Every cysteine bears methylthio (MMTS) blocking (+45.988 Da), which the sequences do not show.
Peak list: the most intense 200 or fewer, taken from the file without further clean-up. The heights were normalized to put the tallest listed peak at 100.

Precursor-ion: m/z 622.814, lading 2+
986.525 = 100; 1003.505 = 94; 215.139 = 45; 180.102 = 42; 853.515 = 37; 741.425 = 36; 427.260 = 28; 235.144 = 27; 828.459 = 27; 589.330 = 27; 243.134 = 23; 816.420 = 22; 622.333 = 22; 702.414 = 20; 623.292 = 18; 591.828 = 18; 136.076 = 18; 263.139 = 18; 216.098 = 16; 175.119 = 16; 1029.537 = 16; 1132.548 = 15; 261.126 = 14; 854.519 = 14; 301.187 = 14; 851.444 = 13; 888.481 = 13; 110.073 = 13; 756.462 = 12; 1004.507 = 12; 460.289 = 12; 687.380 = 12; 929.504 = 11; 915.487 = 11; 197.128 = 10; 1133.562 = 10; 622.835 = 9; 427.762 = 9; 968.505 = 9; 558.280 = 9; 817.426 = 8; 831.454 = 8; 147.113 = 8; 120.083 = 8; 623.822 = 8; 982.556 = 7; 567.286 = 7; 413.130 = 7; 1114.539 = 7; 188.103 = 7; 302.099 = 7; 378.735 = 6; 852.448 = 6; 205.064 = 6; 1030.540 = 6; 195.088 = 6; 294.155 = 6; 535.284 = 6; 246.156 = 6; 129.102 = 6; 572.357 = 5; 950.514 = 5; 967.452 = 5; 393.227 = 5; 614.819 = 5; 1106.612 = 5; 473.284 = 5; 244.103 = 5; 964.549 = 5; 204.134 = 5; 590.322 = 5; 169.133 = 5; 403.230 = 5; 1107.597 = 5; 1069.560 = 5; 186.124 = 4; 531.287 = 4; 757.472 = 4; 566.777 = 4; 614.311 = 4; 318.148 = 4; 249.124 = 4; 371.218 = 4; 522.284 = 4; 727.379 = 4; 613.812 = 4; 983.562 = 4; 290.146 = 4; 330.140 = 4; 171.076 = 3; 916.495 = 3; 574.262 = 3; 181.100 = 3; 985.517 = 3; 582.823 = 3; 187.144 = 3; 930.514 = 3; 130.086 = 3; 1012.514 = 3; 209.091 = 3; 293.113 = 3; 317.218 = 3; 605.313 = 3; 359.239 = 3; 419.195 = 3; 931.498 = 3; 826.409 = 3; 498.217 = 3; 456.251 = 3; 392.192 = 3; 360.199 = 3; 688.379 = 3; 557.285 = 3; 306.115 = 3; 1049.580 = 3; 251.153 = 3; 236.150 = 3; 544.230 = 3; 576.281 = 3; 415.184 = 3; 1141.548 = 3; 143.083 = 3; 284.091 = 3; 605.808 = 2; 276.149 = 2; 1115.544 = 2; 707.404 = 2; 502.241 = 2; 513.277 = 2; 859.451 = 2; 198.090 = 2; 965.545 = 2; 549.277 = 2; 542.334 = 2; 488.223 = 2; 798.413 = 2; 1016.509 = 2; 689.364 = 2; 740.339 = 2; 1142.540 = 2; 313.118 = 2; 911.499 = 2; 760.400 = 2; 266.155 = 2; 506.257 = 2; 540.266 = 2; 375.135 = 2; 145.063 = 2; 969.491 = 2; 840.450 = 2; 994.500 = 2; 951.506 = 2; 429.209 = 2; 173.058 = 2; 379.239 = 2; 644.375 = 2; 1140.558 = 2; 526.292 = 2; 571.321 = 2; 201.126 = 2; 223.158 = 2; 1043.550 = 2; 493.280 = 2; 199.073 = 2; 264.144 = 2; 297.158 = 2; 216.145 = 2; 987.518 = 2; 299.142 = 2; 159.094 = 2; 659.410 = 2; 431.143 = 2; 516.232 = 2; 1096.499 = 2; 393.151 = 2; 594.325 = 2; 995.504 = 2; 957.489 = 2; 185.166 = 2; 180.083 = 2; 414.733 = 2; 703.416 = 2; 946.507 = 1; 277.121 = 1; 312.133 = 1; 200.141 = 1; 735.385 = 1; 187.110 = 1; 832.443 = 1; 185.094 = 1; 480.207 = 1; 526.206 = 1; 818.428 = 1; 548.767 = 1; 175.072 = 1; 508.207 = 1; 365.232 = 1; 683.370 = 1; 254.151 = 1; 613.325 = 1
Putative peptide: NTNVEDVLNAR
Reliability: fairly high
Mods: none
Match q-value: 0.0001
Protein match: Coiled-coil domain-containing protein 43 (Ccdc43, Q5BK07)
Location: 165-175
Precursor neutral mass: 1243.613 Da
Fragment annotation:
| m/z | ion |
|---|---|
| 175.119 | y1 |
| 188.103 | a2 |
| 198.090 | b2-H2O |
| 199.073 | b2-NH3 |
| 216.098 | b2 |
| 246.156 | y2 |
| 312.133 | b3-H2O |
| 313.118 | b3-NH3 |
| 330.140 | b3 |
| 360.199 | y3 |
| 429.209 | b4 |
| 456.251 | y4-NH3 |
| 473.284 | y4 |
| 557.285 | y10-NH3(2+) |
| 572.357 | y5 |
| 613.812 | prec-H2O(2+) |
| 614.311 | prec-H2O(2+) iso1 |
| 687.380 | y6 |
| 688.379 | y6 iso1 |
| 798.413 | y7-H2O |
| 816.420 | y7 |
| 817.426 | y7 iso1 |
| 818.428 | y7 iso2 |
| 915.487 | y8 |
| 916.495 | y8 iso1 |
| 1012.514 | y9-NH3 |
| 1029.537 | y9 |
| 1030.540 | y9 iso1 |

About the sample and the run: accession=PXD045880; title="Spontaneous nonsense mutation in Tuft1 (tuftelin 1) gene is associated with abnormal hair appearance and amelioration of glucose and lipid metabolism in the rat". Sampled organism(s): Rattus norvegicus. The sample: strain: BXH6 recombinant inbred; material: liver; genotype: Tuft1 nonsense mutant. Cleavage enzyme: trypsin. The spectra come from Orbitrap Exploris 480, and fragmentation was by HCD.